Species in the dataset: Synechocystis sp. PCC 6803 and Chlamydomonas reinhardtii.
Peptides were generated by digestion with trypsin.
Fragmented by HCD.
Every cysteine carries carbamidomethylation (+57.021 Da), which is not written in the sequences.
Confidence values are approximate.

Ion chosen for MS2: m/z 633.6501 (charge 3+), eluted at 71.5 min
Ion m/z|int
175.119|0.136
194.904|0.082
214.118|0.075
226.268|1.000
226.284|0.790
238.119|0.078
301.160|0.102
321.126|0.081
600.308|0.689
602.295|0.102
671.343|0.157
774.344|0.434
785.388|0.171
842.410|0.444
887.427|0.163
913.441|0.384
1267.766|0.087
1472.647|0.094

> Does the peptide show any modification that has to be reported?
Yes, this peptide has oxidation on M4.

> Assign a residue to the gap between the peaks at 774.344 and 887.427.
gap=113.083; residue=leucine or isoleucine (L/I); residue mass=113.084

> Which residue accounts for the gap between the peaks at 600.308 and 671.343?
Gap: 71.035 | Match: alanine (A) | Residue mass: 71.037

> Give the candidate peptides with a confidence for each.
AAAM[Oxidation]GALGDLVAGNAPAQER
How sure: firm

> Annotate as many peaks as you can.
175.119	y1
214.118	b3
600.308	y5
602.295	b7
671.343	y6
774.344	b9
785.388	y7
842.410	y8
887.427	b10
913.441	y9

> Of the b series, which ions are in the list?
b3, b7, b9 and b10.

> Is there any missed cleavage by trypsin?
No missed cleavages.